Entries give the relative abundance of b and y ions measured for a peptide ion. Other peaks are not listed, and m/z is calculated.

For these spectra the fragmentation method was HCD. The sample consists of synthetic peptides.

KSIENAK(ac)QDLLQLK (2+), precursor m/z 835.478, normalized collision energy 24
BEGIN PEAKS
1056.532   100 "b9"
614.424   95 "y5"
1212.695   66 "y10"
260.197   65 "y2"
1282.700   58 "b11"
705.883   57 "b12(2+)"
1410.759   56 "b12"
1341.737   50 "y11"
388.255   31 "y3"
762.425   30 "b13(2+)"
501.340   29 "y4"
771.430   29 "y13(2+)"
1027.615   29 "y8"
643.341   26 "b6"
1169.616   26 "b10"
641.854   24 "b11(2+)"
458.261   23 "b4"
857.509   22 "y7"
147.113   20 "y1"
813.446   19 "b7"
528.770   18 "b9(2+)"
1098.652   17 "y9"
585.312   14 "b10(2+)"
END PEAKS

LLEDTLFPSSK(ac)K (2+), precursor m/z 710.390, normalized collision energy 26
BEGIN PEAKS
588.335   100 "y5"
735.404   70 "y6"
1193.605   56 "y10"
227.175   36 "b2"
1064.562   29 "y9"
848.488   25 "y7"
949.535   18 "y8"
572.293   16 "b5"
685.377   12 "b6"
832.445   9 "b7"
356.218   8 "b3"
471.245   7 "b4"
404.250   4 "y3"
491.282   4 "y4"
597.306   4 "y10(2+)"
653.848   4 "y11(2+)"
1306.689   4 "y11"
317.218   3 "y2"
END PEAKS

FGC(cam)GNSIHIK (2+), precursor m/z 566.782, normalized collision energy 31
BEGIN PEAKS
768.436   100 "y7"
464.737   79 "y8(2+)"
985.488   79 "y9"
493.248   52 "y9(2+)"
397.256   46 "y3"
928.467   45 "y8"
147.113   37 "y1"
260.197   33 "y2"
205.097   27 "b2"
365.128   27 "b3"
597.372   24 "y5"
873.367   21 "b8"
711.415   20 "y6"
510.340   12 "y4"
437.187   6 "b8(2+)"
536.192   3 "b5"
623.224   2 "b6"
736.308   1 "b7"
END PEAKS

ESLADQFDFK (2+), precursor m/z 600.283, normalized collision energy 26
BEGIN PEAKS
799.362   100 "y6"
870.399   98 "y7"
684.335   30 "y5"
294.181   28 "y2"
556.277   27 "y4"
983.483   25 "y8"
409.208   16 "y3"
492.245   16 "y8(2+)"
217.082   15 "b2"
147.113   11 "y1"
330.166   8 "b3"
435.703   4 "y7(2+)"
1070.515   4 "y9"
401.203   3 "b4"
535.761   2 "y9(2+)"
400.185   1 "y6(2+)"
644.289   1 "b6"
906.384   1 "b8"
END PEAKS

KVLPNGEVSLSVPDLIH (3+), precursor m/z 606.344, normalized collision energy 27
BEGIN PEAKS
594.325   100 "y5"
780.425   31 "y7"
297.666   30 "y5(2+)"
156.077   16 "y1"
341.255   16 "b3"
738.414   14 "b7"
924.515   13 "b9"
693.393   11 "y6"
837.483   11 "b8"
462.761   8 "b9(2+)"
562.819   7 "b11(2+)"
269.161   6 "y2"
980.541   6 "y9"
1124.631   5 "b11"
382.245   4 "y3"
893.509   4 "y8"
1037.599   4 "b10"
347.200   3 "y6(2+)"
369.711   3 "b7(2+)"
419.245   3 "b8(2+)"
519.303   3 "b10(2+)"
1223.699   3 "b12"
540.308   2 "y10(2+)"
609.372   2 "b6"
612.353   2 "b12(2+)"
738.888   2 "y14(2+)"
552.350   1 "b5"
END PEAKS

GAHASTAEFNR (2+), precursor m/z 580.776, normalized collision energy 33
BEGIN PEAKS
895.427   100 "y8"
824.390   99 "y7"
266.125   91 "b3"
516.747   66 "y9(2+)"
337.162   29 "b4"
737.358   24 "y6"
636.310   15 "y5"
175.119   13 "y1"
436.230   12 "y3"
424.194   8 "b5"
565.273   7 "y4"
552.265   5 "y10(2+)"
289.162   3 "y2"
725.321   3 "b8"
1032.486   3 "y9"
525.242   2 "b6"
596.279   2 "b7"
129.066   1 "b2"
END PEAKS

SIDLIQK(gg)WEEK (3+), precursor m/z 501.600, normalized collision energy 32
BEGIN PEAKS
201.123   100 "b2"
833.415   56 "y5"
961.474   53 "y6"
591.277   49 "y4"
316.150   28 "b3"
537.783   23 "y7(2+)"
1074.558   23 "y7"
276.155   20 "y2"
147.113   17 "y1"
405.198   14 "y3"
429.234   13 "b4"
481.241   6 "y6(2+)"
651.838   6 "y9(2+)"
417.211   3 "y5(2+)"
594.325   3 "y8(2+)"
542.318   2 "b5"
670.377   1 "b6"
END PEAKS

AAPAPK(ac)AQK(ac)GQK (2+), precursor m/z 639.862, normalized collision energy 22
BEGIN PEAKS
568.825   100 "y10(2+)"
484.780   24 "y8(2+)"
968.552   16 "y8"
311.171   7 "b4"
240.134   3 "b3"
604.343   2 "y11(2+)"
1039.589   2 "y9"
1136.642   2 "y10"
332.193   1 "y3"
701.394   1 "y6"
END PEAKS

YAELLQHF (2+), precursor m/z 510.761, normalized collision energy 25
BEGIN PEAKS
786.414   100 "y6"
235.108   76 "b2"
857.452   46 "y7"
657.372   43 "y5"
544.288   37 "y4"
364.150   31 "b3"
303.145   26 "y2"
166.086   25 "y1"
431.204   15 "y3"
477.234   11 "b4"
590.318   4 "b5"
393.711   3 "y6(2+)"
428.222   3 "b7(2+)"
855.436   3 "b7"
272.648   2 "y4(2+)"
429.229   2 "y7(2+)"
718.377   1 "b6"
END PEAKS